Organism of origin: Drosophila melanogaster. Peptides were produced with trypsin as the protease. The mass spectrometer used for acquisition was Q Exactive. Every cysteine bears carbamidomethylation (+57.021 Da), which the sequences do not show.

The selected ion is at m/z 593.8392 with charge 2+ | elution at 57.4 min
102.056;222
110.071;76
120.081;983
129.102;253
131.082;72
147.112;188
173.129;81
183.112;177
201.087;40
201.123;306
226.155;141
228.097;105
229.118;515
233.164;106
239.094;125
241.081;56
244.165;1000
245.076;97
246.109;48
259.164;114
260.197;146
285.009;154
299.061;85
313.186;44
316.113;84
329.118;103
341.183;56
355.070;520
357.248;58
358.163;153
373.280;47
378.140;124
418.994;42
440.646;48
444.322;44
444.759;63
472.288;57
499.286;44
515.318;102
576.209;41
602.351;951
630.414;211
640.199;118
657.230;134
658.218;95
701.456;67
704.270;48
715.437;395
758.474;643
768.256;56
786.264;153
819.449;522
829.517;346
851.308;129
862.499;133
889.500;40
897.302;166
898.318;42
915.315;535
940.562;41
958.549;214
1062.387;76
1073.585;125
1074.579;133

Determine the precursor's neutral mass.
Taking the proton mass 1.00728 off the m/z and then multiplying by 2 gives 1185.664 Da.

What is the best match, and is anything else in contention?
1. LDEAGASVAILK (prob. 99%)

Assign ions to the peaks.
y1 = 147.112; y2 = 260.197; y3 = 373.280; y4 = 444.322; y6 = 630.414; y7 = 701.456; y8 = 758.474; y9 = 829.517; y10 = 958.549; y11 = 1073.585; b2 = 229.118; b3 = 358.163; y1-H2O = 129.102; a2 = 201.123; internal-DEA = 316.113; imm. E = 102.056
Probably mixed in: EEHM[+15.9949]DQEFISASLPK, 3+, precursor 592.94. Ions: y2 = 244.165; y3 = 357.248; y5 = 515.318; y6 = 602.351; y7 = 715.437; y8 = 862.499; b7 = 915.315; b8 = 1062.387